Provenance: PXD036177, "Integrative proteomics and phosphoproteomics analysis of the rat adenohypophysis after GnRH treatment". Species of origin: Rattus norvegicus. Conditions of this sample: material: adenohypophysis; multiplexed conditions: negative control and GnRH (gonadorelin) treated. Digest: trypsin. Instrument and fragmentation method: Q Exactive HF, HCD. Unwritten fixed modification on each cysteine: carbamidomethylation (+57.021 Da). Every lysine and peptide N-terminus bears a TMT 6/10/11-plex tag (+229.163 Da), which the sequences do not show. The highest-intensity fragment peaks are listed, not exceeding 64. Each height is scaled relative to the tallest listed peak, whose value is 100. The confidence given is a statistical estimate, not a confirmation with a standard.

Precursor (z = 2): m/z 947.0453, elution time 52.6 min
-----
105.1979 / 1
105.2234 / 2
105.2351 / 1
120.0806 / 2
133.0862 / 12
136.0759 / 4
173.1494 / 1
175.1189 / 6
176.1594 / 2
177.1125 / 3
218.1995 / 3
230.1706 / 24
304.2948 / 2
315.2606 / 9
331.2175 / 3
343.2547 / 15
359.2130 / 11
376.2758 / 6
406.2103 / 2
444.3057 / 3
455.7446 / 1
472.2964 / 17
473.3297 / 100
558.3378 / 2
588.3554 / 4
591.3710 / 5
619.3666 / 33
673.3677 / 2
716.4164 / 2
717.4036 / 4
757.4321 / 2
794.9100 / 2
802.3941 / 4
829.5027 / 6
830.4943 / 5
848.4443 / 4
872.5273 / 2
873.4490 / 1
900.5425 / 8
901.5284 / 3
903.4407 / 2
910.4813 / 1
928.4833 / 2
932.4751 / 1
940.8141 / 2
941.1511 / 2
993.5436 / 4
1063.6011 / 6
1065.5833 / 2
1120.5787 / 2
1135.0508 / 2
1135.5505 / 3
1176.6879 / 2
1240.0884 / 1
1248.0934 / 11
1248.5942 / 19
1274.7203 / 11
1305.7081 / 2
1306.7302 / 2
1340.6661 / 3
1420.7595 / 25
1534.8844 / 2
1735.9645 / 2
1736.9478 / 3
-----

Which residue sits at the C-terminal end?
Lysine, symbol K.

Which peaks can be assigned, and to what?
y1+ +K 376.2758
y2+ +P 473.3297
y3+ +D 588.3554
y4+ +E 717.4036
y6+ +YI 993.5436
y9+ +PLA 1274.7203
y11+ +LF 1534.8844
b1+ +E 359.2130
b2+ +L 472.2964
b3+ +F 619.3666
b4+ +P 716.4164
b5+ +L 829.5027
b6+ +A 900.5425
b7+ +Y 1063.6011
b8+ +I 1176.6879
b10+ +ED 1420.7595
a1+ 331.2175
a2+ 444.3057
a3+ 591.3710
immonium F 120.0806
immonium Y 136.0759
tag ion 230.1706

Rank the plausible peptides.
ELFPLAYIEDPK, 0.99

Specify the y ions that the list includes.
y1, y2, y3, y4, y6, y9 and y11.

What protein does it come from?
Alpha-1-inhibitor 3 (A1i3, P14046), residues 160 to 171; it is shared, with other genes numbering 2.